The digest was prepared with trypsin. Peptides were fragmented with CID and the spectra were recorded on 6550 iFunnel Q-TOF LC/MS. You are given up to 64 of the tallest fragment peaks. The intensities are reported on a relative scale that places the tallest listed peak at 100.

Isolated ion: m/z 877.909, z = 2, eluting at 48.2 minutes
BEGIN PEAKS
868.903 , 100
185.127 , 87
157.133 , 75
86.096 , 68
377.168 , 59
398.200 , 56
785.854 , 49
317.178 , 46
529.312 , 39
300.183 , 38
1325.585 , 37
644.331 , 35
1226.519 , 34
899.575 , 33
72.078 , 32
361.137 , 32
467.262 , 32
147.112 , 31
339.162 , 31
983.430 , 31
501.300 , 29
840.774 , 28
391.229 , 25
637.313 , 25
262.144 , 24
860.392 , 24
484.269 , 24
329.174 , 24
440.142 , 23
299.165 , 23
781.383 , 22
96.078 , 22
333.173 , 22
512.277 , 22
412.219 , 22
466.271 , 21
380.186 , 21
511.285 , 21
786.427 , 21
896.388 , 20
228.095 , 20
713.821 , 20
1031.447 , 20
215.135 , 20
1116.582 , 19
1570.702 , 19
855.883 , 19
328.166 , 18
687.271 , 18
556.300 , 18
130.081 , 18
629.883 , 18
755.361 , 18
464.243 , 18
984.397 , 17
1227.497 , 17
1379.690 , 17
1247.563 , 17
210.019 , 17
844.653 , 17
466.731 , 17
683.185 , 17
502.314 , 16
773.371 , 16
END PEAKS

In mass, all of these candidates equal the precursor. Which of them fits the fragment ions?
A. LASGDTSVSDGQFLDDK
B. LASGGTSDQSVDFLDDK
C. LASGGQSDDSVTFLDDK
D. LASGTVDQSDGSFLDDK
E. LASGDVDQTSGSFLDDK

Answer: D, LASGTVDQSDGSFLDDK. Match counts for b and y ions: 8 for A, 8 for B, 8 for C, 15 for D and 10 for E.

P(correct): 0.99
What each peak is:
- 72.078: imm. V
- 86.096: imm. L/I
- 147.112: y(1)
- 157.133: a(2)
- 185.127: b(2)
- 262.144: y(2)
- 377.168: y(3)
- 412.219: b(5)-H2O
- 511.285: b(6)-H2O
- 637.313: y(5)
- 644.331: b(7)
- 713.821: y(13)++
- 755.361: b(8)-NH3
- 781.383: y(7)
- 785.854: y(15)++
- 868.903: prec-H2O++
- 896.388: y(8)
- 983.430: y(9)
- 1031.447: b(11)
- 1226.519: y(11)
- 1247.563: b(13)-H2O
- 1325.585: y(12)
- 1570.702: y(15)